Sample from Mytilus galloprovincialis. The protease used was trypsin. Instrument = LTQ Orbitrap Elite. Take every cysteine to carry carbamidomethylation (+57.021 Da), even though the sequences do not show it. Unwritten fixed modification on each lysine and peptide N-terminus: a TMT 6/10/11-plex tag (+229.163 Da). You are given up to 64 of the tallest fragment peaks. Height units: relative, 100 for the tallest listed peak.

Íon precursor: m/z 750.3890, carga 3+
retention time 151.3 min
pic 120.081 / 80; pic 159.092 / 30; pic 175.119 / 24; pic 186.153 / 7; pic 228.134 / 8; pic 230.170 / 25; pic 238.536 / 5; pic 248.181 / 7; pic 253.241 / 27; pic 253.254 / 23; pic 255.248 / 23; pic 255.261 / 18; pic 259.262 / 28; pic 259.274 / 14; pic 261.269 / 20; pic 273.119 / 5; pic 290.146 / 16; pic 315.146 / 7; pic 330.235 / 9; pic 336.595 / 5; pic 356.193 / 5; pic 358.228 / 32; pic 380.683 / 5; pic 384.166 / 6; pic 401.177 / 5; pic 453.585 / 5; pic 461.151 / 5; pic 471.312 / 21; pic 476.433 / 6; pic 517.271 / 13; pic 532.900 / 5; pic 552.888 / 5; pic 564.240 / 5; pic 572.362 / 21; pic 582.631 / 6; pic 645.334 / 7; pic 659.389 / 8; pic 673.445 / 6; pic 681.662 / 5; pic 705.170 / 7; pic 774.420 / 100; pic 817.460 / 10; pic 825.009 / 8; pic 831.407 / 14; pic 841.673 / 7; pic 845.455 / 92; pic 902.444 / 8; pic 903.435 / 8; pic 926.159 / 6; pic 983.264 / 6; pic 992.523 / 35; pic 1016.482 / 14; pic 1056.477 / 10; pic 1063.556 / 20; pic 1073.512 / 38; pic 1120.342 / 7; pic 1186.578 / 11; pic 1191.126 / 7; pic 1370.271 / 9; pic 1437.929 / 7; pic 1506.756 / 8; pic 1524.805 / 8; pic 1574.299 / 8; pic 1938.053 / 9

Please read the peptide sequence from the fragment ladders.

The 3+ precursor at m/z 750.3890 corresponds to a neutral mass of 2248.145 Da.

The y ions, taken from the C-terminus, build up from water plus a proton (19.018):
y1 175.119: +156.101 = R
y2 290.146: +115.027 = D
y4 517.271: +227.125 = a gap that may be A + R, or L/I + N, or Q + V (this step gives no order)
y5 645.334: +128.063 = Q
y6 831.407: +186.073 = W
y7 902.444: +71.037 = A
y8 1016.482: +114.038 = N
y9 1073.512: +57.030 = G
y10 1186.578: +113.066 = L/I
Difference between MH+ and the last y ion: 1062.57 = a gap that this step does not resolve

b series (read from the N-terminus; start 1.007, a proton):
b1 358.228: +357.221 = Q with the terminal +229.16
b2 471.312: +113.084 = L/I
b3 572.362: +101.050 = T
b4 659.389: +87.027 = S
b5 774.420: +115.031 = D
b6 845.455: +71.035 = A
b7 992.523: +147.068 = F
b8 1063.556: +71.033 = A

From these steps alone: QLTSDAFALGNAWQ[gap 227.125]DR. Mass does not tell L from I, so L stands for either.

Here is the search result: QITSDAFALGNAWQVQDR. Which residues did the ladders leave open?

VQ weighs 227.127, for the gap of 227.125.
Whole peptide: calculated 2248.144 Da, measured 2248.145.

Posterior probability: 99%
Identified fragments:
120.081 → imm(F)
159.092 → imm(W)
175.119 → y1
228.134 → int QV
230.170 → whole tag
273.119 → y2-17
290.146 → y2
315.146 → int WQ
330.235 → a1
356.193 → int QVQ
358.228 → b1
401.177 → y3-17
471.312 → b2
517.271 → y4
572.362 → b3
645.334 → y5
659.389 → b4
774.420 → b5
817.460 → a6
831.407 → y6
845.455 → b6
902.444 → y7
992.523 → b7
1016.482 → y8
1056.477 → y9-17
1063.556 → b8
1073.512 → y9
1186.578 → y10